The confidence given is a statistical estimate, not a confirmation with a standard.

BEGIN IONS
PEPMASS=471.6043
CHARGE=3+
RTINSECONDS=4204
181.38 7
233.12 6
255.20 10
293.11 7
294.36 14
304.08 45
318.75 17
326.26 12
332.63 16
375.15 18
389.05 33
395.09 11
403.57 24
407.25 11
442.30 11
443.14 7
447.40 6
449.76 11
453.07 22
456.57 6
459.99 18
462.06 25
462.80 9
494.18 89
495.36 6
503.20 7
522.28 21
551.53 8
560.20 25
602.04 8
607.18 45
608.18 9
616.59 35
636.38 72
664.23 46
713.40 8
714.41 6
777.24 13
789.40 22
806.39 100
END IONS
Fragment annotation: 294.36 = y2, 304.08 = b5++, 318.75 = y5++, 332.63 = b6++, 375.15 = y6++, 389.05 = b7++, 403.57 = y7++, 407.25 = y3, 494.18 = b4, 495.36 = b4 iso1, 522.28 = y4, 560.20 = b10++, 607.18 = b5, 608.18 = b5 iso1, 616.59 = b11++, 636.38 = y5, 664.23 = b6, 777.24 = b7, 789.40 = y7-NH3, 806.39 = y7
What it could be:
1. HENIIGINDIIR[+6.0201] 0.99
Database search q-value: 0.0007
Order not fixed by the main ion series: H1-I4

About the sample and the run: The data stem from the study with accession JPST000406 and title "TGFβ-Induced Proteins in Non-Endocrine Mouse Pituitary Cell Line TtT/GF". The specimen is from Mus musculus. Sample details: strain: TtT/GF; material: cultured cells; silac mix: vehicle (light) and TGFβ (heavy); fraction: fraction 6. The proteins had been digested by trypsin. The peptides were measured on LTQ Orbitrap. Fragment tolerance: 0.5 m/z.